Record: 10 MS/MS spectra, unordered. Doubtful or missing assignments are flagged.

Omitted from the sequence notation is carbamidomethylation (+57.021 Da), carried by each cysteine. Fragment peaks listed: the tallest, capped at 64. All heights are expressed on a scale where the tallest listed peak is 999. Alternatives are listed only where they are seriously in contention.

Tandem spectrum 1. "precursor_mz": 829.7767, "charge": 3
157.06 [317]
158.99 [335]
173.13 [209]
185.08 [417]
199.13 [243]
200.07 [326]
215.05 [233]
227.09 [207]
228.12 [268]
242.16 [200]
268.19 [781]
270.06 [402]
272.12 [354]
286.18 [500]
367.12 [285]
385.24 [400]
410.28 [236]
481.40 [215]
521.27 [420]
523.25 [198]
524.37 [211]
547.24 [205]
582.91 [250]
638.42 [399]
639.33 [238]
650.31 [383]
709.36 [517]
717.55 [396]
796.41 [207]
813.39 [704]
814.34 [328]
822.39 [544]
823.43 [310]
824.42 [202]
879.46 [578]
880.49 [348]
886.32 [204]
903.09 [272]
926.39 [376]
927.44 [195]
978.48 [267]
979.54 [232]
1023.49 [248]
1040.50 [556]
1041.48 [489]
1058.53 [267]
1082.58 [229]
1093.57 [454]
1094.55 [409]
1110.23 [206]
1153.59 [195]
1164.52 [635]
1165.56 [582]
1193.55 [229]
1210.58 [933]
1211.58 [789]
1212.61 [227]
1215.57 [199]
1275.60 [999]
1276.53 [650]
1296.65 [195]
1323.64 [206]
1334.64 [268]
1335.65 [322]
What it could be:
1. K[+8.0142]GTDLWLGVDALGLNIYEK[+8.0142]DDK[+8.0142] (99%)
Ions assigned: y2 +DK[+8.0142] 270.06, y3 +D 385.24, y4 +K[+8.0142] 521.27, y5 +E 650.31, y6 +Y 813.39, y7 +I 926.39, y8 +N 1040.50, y9 +L 1153.59, y10 +G 1210.58, y11 +L 1323.64, b4 410.28, b5 +L 523.25, b6 +W 709.36, b7 +L 822.39, b8 +G 879.46, b9 +V 978.48, b10 +D 1093.57, b10 2+ 547.24, b11 +A 1164.52, b11 2+ 582.91, b13 +LG 1334.64, y3-H2O 367.12, y8-NH3 1023.49, y10-NH3 1193.55, imm W 158.99, y6 13C 814.34, b7 13C 823.43, b8 13C 880.49, y7 13C 927.44, b11 13C 1165.56, y10 13C 1211.58

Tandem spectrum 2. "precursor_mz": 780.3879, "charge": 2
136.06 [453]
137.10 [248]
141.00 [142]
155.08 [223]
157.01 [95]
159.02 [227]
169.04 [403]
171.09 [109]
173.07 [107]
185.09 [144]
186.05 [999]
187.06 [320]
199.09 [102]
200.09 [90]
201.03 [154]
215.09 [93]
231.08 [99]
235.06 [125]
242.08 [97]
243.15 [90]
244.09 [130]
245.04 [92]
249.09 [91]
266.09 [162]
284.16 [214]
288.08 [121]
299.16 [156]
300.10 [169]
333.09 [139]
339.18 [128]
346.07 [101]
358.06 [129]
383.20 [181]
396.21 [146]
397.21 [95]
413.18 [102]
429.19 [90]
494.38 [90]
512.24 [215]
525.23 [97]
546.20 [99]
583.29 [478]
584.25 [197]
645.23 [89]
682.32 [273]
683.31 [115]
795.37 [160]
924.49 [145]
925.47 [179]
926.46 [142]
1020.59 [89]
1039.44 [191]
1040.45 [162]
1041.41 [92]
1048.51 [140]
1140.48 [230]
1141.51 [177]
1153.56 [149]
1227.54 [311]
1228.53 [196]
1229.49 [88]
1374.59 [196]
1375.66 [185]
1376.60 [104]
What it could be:
1. GQFSTDELVAEVEK[+8.0142] (99%)
Ions assigned: y1 +K[+8.0142] 155.08, y2 +E 284.16, y3 +V 383.20, y4 +E 512.24, y5 +A 583.29, y6 +V 682.32, y7 +L 795.37, y8 +E 924.49, y9 +D 1039.44, y10 +T 1140.48, y11 +S 1227.54, y12 +F 1374.59, b2 +GQ 186.05, b3 +F 333.09, b10 1048.51, y2-H2O 266.09, b2-NH3 169.04, y5 13C 584.25, y6 13C 683.31, y10 13C 1141.51, y11 13C 1228.53, y12 13C 1375.66

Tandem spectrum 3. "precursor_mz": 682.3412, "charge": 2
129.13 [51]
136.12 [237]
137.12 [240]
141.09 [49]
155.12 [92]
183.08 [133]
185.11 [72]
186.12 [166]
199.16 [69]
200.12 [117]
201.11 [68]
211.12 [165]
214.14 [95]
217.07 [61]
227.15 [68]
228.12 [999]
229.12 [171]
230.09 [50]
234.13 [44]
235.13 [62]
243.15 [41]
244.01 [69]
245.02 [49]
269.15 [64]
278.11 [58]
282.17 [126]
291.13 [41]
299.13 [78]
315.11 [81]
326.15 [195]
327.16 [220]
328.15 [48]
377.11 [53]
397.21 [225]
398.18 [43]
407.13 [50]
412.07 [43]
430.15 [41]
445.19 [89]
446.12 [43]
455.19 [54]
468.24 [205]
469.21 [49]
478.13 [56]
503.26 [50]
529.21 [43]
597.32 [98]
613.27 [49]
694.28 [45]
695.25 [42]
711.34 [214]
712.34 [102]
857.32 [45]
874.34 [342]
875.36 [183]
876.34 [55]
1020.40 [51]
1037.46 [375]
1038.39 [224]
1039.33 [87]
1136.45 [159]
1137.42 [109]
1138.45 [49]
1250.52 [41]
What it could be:
1. INVYYNEAAGNK[+8.0142] (99%)
Ions assigned: y1 +K[+8.0142] 155.12, y2 +N 269.15, y3 +G 326.15, y4 +A 397.21, y5 +A 468.24, y6 +E 597.32, y7 +N 711.34, y8 +Y 874.34, y9 +Y 1037.46, y10 +V 1136.45, y11 +N 1250.52, b2 +IN 228.12, b3 +V 327.16, y1-H2O 137.12, y7-NH3 694.28, y8-NH3 857.32, b2-NH3 211.12, a2 200.12, imm Y 136.12, y4 13C 398.18, y5 13C 469.21, y7 13C 712.34, y8 13C 875.36, y10 13C 1137.42

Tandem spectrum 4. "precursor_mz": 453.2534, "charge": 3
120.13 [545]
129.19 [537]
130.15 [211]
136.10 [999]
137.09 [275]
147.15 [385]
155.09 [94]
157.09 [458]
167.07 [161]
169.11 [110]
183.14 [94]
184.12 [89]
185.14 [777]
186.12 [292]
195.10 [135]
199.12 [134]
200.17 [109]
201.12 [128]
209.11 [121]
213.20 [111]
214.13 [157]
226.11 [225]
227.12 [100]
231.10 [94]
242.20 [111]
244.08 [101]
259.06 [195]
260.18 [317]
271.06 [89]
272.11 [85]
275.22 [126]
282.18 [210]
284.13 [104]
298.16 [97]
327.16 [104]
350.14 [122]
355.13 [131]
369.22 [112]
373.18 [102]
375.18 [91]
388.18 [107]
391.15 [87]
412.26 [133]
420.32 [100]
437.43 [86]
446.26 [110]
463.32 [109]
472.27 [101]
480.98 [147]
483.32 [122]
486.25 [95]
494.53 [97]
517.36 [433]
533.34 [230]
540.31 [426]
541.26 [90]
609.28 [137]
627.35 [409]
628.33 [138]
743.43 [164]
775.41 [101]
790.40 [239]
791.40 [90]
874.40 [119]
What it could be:
1. ALIAAQYSGAQVR[+10.0083] (99%)
Ions assigned: y2 +VR[+10.0083] 284.13, y3 +Q 412.26, y4 +A 483.32, y4 2+ 242.20, y5 +G 540.31, y6 +S 627.35, y7 +Y 790.40, b3 +ALI 298.16, b4 +A 369.22, a2 157.09, y1 or b2 185.14, imm Y 136.10, y5 13C 541.26, y6 13C 628.33, y7 13C 791.40

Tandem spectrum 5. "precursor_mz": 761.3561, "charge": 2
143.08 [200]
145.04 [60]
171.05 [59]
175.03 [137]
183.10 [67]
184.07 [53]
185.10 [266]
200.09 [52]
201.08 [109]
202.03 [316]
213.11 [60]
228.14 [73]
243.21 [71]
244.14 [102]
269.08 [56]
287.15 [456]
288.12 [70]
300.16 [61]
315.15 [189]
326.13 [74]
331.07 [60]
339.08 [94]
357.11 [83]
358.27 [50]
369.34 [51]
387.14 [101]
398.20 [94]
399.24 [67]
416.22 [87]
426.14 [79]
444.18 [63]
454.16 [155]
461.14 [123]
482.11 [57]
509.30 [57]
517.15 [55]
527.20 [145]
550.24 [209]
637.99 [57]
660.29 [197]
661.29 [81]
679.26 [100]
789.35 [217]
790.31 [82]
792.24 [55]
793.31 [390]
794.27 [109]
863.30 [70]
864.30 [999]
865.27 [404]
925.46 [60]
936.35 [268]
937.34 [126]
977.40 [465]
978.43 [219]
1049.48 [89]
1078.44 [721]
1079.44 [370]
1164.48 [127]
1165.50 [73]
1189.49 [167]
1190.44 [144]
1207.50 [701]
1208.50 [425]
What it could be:
1. SGGIETIANEYSDR[+10.0083] (99%)
Ions assigned: y1 +R[+10.0083] 185.10, y2 +D 300.16, y3 +S 387.14, y4 +Y 550.24, y5 +E 679.26, y6 +N 793.31, y7 +A 864.30, y8 +I 977.40, y9 +T 1078.44, y10 +E 1207.50, b2 +SG 145.04, b3 +G 202.03, b4 +I 315.15, b5 +E 444.18, y10-H2O 1189.49, b5-H2O 426.14, b6-H2O 527.20, a4 287.15, a5 416.22, a6 517.15, y6 13C 794.27, y7 13C 865.27, y8 13C 978.43, y9 13C 1079.44, y10 13C 1208.50

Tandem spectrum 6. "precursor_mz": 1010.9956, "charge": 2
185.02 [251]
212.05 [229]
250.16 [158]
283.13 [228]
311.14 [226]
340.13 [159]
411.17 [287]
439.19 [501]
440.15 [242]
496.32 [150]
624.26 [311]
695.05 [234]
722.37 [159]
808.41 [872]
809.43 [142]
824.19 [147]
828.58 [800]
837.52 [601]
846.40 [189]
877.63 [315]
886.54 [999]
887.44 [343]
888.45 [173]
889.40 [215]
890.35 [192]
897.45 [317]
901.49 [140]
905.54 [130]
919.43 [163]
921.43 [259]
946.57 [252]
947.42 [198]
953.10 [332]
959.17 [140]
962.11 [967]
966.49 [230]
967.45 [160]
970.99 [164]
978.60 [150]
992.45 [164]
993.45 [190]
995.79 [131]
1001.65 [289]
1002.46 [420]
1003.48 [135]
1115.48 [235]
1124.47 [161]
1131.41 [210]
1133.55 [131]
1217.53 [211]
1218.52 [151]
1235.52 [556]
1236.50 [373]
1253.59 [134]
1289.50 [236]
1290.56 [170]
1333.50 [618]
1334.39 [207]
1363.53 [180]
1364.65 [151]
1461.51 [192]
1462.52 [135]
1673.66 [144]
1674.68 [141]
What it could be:
1. LK[+8.0142]PGGVGAPSSSS[+79.9663]PSPSPSAR[+10.0083] (55%)
2. LK[+8.0142]PGGVGAPSSSSPS[+79.9663]PSPSAR[+10.0083] (25%)
3. LK[+8.0142]PGGVGAPSSS[+79.9663]SPSPSPSAR[+10.0083] (5%)
4. LK[+8.0142]PGGVGAPSSSSPSPS[+79.9663]PSAR[+10.0083] (5%)
The fragments leave the site open.
Ions assigned (best match): y1 +R[+10.0083] 185.02, y4 +PSA 440.15, y6 +PS 624.26, y8 +PS 808.41, y12 1236.50, y13 +P 1333.50, y15 +GA 1461.51, y18 +GGV 1674.68, y19 2+ +P 886.54, b2 +LK[+8.0142] 250.16, y11-H2O 1131.41, y13-H3PO4 1235.52, y15-H3PO4 1363.53, y15-H2O 2+ 722.37, y19-H3PO4 1673.66, y19-H3PO4 2+ 837.52, y20-H3PO4 2+ 905.54, b13-H3PO4 1115.48, prec-H3PO4 2+ 962.11, y13 13C 1334.39, y15-H3PO4 13C 1364.65, y15 13C 1462.52

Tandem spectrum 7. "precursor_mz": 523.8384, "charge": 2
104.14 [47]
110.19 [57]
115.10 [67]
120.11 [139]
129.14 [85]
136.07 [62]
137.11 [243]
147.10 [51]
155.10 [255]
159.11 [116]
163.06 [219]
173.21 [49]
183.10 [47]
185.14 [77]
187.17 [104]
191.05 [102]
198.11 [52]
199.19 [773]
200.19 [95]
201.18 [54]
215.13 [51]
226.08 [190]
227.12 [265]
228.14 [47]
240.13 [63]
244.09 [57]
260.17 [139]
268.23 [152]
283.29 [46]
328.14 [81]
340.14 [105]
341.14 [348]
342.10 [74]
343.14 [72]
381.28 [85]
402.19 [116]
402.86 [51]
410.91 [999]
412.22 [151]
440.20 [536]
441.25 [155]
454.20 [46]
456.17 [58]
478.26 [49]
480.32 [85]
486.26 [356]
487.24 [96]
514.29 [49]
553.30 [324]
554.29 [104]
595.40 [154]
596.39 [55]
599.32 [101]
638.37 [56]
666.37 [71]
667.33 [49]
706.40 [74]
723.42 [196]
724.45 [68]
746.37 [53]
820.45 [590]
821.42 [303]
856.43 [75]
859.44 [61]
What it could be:
1. ILPQDVILK[+8.0142] (99%)
Ions assigned: y1 +K[+8.0142] 155.10, y2 +L 268.23, y3 +I 381.28, y4 +V 480.32, y5 +D 595.40, y6 +Q 723.42, y7 +P 820.45, y7 2+ 410.91, b2 +IL 227.12, b6 666.37, y1-H2O 137.11, y6-NH3 706.40, a2 199.19, a6 638.37, y5 13C 596.39, y6 13C 724.45, y7 13C 821.42

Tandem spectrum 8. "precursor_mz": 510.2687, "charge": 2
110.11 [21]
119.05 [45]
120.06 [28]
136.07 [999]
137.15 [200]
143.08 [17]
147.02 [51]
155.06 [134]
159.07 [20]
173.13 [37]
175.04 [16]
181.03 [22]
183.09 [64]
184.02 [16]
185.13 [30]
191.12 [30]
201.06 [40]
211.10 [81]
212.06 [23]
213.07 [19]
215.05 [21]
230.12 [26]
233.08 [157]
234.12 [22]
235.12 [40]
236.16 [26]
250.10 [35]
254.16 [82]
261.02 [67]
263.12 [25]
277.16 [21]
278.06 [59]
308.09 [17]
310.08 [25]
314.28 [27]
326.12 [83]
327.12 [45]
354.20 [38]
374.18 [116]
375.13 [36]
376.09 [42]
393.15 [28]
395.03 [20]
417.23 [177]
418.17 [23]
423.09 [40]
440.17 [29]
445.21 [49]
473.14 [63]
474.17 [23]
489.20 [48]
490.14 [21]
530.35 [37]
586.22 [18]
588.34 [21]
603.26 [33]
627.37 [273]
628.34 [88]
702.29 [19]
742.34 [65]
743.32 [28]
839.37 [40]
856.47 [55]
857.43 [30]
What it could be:
1. YNDPIYVK[+8.0142] (99%)
Ions assigned: y1 +K[+8.0142] 155.06, y2 +V 254.16, y3 +Y 417.23, y4 +I 530.35, y5 +P 627.37, y6 +D 742.34, y7 +N 856.47, b2 +YN 278.06, b3 +D 393.15, b5 +PI 603.26, y7-NH3 839.37, b2-NH3 261.02, b3-NH3 376.09, b4-NH3 473.14, b5-NH3 586.22, a2 250.10, y3 13C 418.17, b4-NH3 13C 474.17, y5 13C 628.34, y6 13C 743.32, y7 13C 857.43

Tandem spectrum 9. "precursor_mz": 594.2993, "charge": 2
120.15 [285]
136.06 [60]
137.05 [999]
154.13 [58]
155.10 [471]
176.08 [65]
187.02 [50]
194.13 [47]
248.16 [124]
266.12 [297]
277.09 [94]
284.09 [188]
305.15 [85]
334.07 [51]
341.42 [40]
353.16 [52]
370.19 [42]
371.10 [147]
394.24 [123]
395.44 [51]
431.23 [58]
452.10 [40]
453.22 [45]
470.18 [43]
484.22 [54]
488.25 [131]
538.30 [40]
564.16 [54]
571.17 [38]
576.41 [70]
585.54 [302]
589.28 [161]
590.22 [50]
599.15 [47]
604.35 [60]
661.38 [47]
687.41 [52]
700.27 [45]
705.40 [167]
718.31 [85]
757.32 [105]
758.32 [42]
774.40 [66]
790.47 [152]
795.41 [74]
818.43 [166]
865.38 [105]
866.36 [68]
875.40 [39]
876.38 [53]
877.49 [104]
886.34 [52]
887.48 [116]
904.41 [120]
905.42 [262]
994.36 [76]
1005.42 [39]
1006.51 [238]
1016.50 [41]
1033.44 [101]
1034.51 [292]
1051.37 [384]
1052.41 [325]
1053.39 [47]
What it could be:
1. K[+8.0142]GEFETGFEK[+8.0142] (99%)
Ions assigned: y1 +K[+8.0142] 155.10, y2 +E 284.09, y3 +F 431.23, y4 +G 488.25, y5 +T 589.28, y6 +E 718.31, y7 +F 865.38, y8 +E 994.36, y9 +G 1051.37, b2 +K[+8.0142]G 194.13, b5 +EFE 599.15, b7 +TG 757.32, b8 +F 904.41, b9 +E 1033.44, y1-H2O 137.05, y2-H2O 266.12, y9-NH3 1034.51, b2-H2O 176.08, b3-H2O 305.15, b4-NH3 453.22, b8-H2O 886.34, b9-NH3 1016.50, a8 876.38, a9 1005.42, prec-H2O 2+ 585.54, imm F 120.15, y5 13C 590.22, b7 13C 758.32, y7 13C 866.36, y9 13C 1052.41

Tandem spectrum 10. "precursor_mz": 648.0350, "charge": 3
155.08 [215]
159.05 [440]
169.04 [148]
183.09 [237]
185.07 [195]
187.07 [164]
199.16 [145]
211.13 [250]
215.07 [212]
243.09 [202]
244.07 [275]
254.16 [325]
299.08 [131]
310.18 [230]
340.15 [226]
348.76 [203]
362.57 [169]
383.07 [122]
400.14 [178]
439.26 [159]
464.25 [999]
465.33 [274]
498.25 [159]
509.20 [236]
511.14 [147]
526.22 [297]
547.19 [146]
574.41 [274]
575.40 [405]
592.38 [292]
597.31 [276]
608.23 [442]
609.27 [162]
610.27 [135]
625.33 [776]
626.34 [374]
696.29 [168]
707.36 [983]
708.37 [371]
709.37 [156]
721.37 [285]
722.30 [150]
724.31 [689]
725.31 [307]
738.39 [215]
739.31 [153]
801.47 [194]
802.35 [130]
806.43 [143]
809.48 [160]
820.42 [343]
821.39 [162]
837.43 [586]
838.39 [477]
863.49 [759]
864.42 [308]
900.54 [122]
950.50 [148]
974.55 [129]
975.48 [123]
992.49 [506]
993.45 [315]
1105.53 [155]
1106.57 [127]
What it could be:
1. VPAGNWVLIEGVDQPIVK[+8.0142] (99%)
Ions assigned: y1 +K[+8.0142] 155.08, y2 +V 254.16, y4 +PI 464.25, y5 +Q 592.38, y6 +D 707.36, y7 +V 806.43, y8 +G 863.49, y9 +E 992.49, y10 +I 1105.53, b5 439.26, b6 +W 625.33, b7 +V 724.31, b8 +L 837.43, b9 +I 950.50, y9-H2O 974.55, b6-NH3 608.23, b8-NH3 820.42, a2 169.04, a6 597.31, y14 2+ or a8 809.48, imm W 159.05, y4 13C 465.33, b6-NH3 13C 609.27, b6 13C 626.34, y6 13C 708.37, b7 13C 725.31, b8-NH3 13C 821.39, y8 13C 864.42, y9 13C 993.45, y10 13C 1106.57

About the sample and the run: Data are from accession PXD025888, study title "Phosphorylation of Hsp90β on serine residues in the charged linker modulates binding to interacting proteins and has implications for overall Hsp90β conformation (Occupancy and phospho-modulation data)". Material from Homo sapiens was analysed. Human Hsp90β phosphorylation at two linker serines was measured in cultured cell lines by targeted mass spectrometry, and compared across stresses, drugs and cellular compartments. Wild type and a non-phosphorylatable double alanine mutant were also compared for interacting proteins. Spectrometer: Orbitrap Fusion. MS2 resolution: low (0.5 m/z tolerance).